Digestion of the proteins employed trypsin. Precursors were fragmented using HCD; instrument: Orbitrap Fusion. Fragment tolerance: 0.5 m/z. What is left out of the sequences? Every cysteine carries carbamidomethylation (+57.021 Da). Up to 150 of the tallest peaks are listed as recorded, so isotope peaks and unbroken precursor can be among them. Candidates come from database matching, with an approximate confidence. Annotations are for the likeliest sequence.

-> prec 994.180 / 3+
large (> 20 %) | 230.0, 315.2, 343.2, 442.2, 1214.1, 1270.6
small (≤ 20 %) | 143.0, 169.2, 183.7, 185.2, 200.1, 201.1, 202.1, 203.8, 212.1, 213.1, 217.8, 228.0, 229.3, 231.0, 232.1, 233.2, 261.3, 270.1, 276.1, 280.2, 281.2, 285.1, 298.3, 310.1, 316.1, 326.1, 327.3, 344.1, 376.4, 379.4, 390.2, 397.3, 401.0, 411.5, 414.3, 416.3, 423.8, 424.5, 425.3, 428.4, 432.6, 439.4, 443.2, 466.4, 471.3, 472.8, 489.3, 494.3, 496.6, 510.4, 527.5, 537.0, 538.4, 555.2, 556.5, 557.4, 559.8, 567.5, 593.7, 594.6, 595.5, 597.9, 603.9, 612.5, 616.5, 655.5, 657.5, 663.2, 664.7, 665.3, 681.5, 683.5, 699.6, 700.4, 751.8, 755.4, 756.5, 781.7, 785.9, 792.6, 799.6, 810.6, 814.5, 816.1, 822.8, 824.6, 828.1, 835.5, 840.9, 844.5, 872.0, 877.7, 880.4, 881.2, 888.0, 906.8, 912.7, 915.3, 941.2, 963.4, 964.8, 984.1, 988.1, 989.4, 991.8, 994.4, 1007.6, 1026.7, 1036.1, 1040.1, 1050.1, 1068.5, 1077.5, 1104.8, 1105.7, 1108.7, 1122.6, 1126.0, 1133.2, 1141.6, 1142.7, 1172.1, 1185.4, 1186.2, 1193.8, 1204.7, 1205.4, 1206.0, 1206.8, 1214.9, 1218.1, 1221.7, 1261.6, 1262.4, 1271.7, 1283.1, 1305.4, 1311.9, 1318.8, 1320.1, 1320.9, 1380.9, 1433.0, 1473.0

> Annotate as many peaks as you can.
a2+ = 202.1 | b2+ = 230.0 | a3+ = 315.2 | b3+ = 343.2 | b4+ = 442.2 | b4+ M+1 = 443.2 | b5-NH3+ = 538.4 | b5+ = 555.2 | y6+ = 616.5 | y17++ = 906.8 | y9+ = 1007.6 | y21++ = 1077.5 | y10+ = 1104.8 | y10+ M+1 = 1105.7 | y23++ = 1185.4 | y24++ = 1214.1 | y25++ = 1270.6 | y12+ = 1318.8

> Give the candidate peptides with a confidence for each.
DNLVLGSEGNGIDGAHILTPMPYLISAGR
Confidence in the match: 0.99

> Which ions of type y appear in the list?
y6, y9, y10, y12, y17, y21, y23, y24 and y25.

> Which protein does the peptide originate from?
Bicarbonate-binding protein (BK022_01330, A0A1S1PAA2), residues 90 to 118 (other genes whose proteins hold it: 1).